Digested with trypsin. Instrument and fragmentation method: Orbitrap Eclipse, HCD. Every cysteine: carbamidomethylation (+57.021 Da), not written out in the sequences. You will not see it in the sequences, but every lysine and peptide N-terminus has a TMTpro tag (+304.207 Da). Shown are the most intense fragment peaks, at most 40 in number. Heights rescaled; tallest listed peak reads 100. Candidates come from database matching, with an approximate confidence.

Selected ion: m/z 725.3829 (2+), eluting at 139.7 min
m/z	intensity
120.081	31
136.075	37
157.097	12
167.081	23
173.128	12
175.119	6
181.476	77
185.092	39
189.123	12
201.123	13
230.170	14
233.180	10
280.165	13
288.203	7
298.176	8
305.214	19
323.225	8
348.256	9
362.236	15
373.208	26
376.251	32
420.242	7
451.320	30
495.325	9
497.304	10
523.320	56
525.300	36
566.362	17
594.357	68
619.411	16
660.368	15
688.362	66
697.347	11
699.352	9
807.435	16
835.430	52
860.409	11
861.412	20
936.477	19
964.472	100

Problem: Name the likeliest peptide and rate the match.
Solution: GYYFEIPSIG (high)

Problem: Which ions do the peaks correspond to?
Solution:
964.472	b5
688.362	b3
835.430	b4
185.092	internal PS
136.075	imm. Y
525.300	b2
120.081	imm. F
373.208	y4
167.081	internal PS-18
305.214	intact tag
936.477	a5
807.435	a4
660.368	a3
362.236	b1
201.123	internal SI
280.165	internal IPS-18
173.128	internal SI-28
189.123	y2
157.097	internal PS-28
497.304	a2
298.176	internal IPS

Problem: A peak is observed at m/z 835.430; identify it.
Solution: m/z 835.430 is identified as b4, representing the first 4 residues (GYYF), charge 1+.

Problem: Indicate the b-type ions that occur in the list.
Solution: b1, b2, b3, b4 and b5.

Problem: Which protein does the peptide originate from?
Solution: Voltage-dependent calcium channel subunit alpha-2/delta-2 (CACNA2D2, Q9NY47, Homo sapiens), residues 447 to 456; number of other genes with the same peptide: 1.